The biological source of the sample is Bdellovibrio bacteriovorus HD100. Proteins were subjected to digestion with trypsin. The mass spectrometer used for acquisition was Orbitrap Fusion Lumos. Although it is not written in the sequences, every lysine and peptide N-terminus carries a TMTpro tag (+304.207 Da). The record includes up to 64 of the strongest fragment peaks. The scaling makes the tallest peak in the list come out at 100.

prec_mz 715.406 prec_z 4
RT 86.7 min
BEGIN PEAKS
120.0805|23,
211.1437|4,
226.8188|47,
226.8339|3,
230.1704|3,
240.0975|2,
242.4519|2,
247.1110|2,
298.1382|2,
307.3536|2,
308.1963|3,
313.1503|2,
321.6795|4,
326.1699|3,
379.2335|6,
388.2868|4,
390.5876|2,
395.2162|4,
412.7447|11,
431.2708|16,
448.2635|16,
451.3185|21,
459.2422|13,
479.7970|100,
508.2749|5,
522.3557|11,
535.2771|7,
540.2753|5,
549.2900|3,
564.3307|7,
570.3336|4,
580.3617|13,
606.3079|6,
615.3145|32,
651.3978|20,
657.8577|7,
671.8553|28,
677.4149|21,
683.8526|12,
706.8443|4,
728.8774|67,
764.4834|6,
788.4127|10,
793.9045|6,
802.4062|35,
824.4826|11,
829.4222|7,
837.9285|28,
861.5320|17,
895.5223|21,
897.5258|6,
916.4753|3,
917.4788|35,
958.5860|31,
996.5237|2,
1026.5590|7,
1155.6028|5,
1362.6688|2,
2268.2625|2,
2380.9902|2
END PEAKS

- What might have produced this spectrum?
  AEHFQPTNINFALLPPLAEK
Match confidence: high, 99%
Other possibilities: none in contention

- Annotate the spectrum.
  y6++ = 479.7970, b10++ = 728.8774, b11++ = 802.4062, b5+ = 917.4788, b8++ = 615.3145, y6+ = 958.5860, b9++ = 671.8553, b12++ = 837.9285, imm(F) = 120.0805, y1+ = 451.3185, y3+ = 651.3978, y5+ = 861.5320, y5++ = 431.2708, b5++ = 459.2422, y2+ = 580.3617, b12-NH3++ = 829.4222, b11-NH3++ = 793.9045, b8-H2O++ = 606.3079, int. PPLA = 379.2335, y4+ = 764.4834, int. PTNIN = 540.2753, int. PPLAE = 508.2749, b3++ = 321.6795, int. LP = 211.1437, b4++ = 395.2162, b7-H2O++ = 549.2900, int. LPP = 308.1963, b6-H2O+ = 996.5237, int. PTN = 313.1503
Further peaks fit a co-eluting peptide: TGTLFAMEQM(ox)GVAPDLTTFAK [z=4] - y2+ = 522.3557, b3+ = 564.3307, b4+ = 677.4149, b5+ = 824.4826, b6+ = 895.5223, b7+ = 1026.5590, b8+ = 1155.6028